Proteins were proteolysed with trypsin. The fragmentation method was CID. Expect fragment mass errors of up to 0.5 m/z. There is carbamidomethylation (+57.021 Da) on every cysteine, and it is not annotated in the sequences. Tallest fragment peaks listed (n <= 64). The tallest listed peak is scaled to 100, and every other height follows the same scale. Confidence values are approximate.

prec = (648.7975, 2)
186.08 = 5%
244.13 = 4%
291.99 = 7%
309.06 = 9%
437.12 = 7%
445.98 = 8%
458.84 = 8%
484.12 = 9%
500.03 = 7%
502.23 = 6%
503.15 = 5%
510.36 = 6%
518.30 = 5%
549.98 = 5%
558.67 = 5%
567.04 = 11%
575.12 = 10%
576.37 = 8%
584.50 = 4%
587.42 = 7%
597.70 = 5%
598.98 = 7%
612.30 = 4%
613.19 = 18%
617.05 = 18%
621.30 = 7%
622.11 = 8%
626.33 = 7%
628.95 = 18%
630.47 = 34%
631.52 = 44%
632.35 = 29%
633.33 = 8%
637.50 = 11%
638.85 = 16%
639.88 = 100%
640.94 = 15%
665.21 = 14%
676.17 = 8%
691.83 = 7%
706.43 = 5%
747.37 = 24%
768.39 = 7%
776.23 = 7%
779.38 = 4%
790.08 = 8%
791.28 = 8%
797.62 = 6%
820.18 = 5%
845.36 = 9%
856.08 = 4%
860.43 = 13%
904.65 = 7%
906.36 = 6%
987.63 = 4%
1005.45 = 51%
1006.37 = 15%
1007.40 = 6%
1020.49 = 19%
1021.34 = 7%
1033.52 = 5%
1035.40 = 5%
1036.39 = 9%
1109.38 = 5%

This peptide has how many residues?
It has 11 residues.

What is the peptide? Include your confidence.
FECLDGESLAR [secure]

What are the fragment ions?
| m/z | ion |
|---|---|
| 437.12 | b3 |
| 575.12 | y10^2 or y5 |
| 632.35 | y6 |
| 633.33 | y6 iso1 |
| 639.88 | prec-H2O^2 |
| 665.21 | b5 |
| 747.37 | y7 |
| 860.43 | y8 |
| 1020.49 | y9 |
| 1021.34 | y9 iso1 |
| 1033.52 | b9-H2O |

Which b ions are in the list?
b3 and b5.

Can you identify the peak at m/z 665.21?
The signal at m/z 665.21 corresponds to b5, namely the first 5 residues (FECLD), charge 1+.

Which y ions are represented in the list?
y6, y7, y8 and y9.

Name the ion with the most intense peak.
The peak at m/z 639.88 is assigned to prec-H2O^2, which represents the whole peptide after loss of water.